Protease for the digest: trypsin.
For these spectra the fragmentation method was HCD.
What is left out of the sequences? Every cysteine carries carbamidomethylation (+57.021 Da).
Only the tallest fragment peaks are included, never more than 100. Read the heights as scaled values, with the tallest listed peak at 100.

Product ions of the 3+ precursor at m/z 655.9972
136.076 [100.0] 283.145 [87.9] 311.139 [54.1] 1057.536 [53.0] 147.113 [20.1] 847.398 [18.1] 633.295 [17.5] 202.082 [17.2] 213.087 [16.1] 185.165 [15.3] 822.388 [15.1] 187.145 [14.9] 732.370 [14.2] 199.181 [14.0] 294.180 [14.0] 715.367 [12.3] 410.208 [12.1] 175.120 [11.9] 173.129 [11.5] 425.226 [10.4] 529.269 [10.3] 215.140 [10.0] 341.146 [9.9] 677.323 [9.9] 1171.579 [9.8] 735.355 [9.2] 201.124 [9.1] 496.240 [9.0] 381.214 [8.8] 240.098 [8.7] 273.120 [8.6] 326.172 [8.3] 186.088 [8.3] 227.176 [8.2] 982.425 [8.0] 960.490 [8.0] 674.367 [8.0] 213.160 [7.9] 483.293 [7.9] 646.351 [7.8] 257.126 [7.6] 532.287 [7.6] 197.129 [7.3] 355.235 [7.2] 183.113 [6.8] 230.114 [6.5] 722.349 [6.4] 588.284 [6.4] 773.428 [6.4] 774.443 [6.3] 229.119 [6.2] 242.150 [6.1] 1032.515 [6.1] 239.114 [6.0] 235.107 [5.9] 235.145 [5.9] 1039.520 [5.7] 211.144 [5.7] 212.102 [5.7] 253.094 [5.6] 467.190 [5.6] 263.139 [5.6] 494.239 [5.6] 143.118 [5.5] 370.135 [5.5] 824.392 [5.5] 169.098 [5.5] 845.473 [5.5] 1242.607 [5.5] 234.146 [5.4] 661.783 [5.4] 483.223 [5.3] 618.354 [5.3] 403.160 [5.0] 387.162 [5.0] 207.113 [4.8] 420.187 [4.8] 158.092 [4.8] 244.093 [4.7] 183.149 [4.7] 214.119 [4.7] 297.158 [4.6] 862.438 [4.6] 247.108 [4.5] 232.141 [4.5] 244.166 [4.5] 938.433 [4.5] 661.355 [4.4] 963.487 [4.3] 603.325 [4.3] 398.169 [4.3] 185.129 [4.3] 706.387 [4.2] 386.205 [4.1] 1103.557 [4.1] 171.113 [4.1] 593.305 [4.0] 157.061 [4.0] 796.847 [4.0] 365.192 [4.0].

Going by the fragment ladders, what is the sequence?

The precursor m/z of 655.9972 at charge 3+ translates to a neutral mass of 1964.970 Da.

Take water plus a proton (19.018) as the start and read the y series from the C-terminus:
y1 147.113: +128.095 = K
y2 234.146: +87.033 = S
y3 381.214: +147.068 = F
y4 496.240: +115.026 = D
y5 633.295: +137.055 = H
y6 732.370: +99.075 = V
y7 847.398: +115.028 = D
y8 960.490: +113.092 = L/I
y9 1057.536: +97.046 = P
y10 1171.579: +114.043 = N
y11 1242.607: +71.028 = A
Final y -> MH+: 723.37 = residues not identified by this step

The b-ion series, read from the N-terminus, with a start of 1.007 (one proton):
b2 311.139: +310.132 = possibly F + Y (order not shown)
b3 410.208: +99.069 = V

Across the two ladders, b 410.208 to the complement of y 1242.607: 314.17 = possibly K + W (order not shown)

That gives <310.132>V<314.17>ANPLDVHDFSK; these steps do not settle the rest. L = Leu or Ile.

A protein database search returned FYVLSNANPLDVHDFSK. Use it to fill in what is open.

- FY: calculated 310.132, observed 310.132
- LSN: calculated 314.159, observed 314.17
Calculated mass 1964.963 Da; observed 1964.970 Da.

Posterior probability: 99%
Identified fragments:
136.076  Y immonium
147.113  y1
158.092  NA-CO internal
173.129  LS-CO internal
183.113  LS-H2O internal
183.149  PL-CO internal
185.165  VL-CO internal
186.088  NA internal
201.124  LS internal
202.082  SN internal
207.113  FS-CO internal
211.144  PL internal
212.102  NP internal
213.160  VL internal
229.119  LD internal
234.146  y2
235.107  FS internal
235.145  YV-CO internal
253.094  HD internal
263.139  YV internal
273.120  SNA internal
283.145  a2
311.139  b2
326.172  PLD internal
381.214  y3
386.205  LSNA internal
387.162  SNAN internal
410.208  b3
467.190  DVHD internal
496.240  y4
529.269  y9++
633.295  y5
677.323  PLDVHD internal
722.349  y13++
732.370  y6
847.398  y7
960.490  y8
1039.520  y9-H2O
1057.536  y9
1171.579  y10
1242.607  y11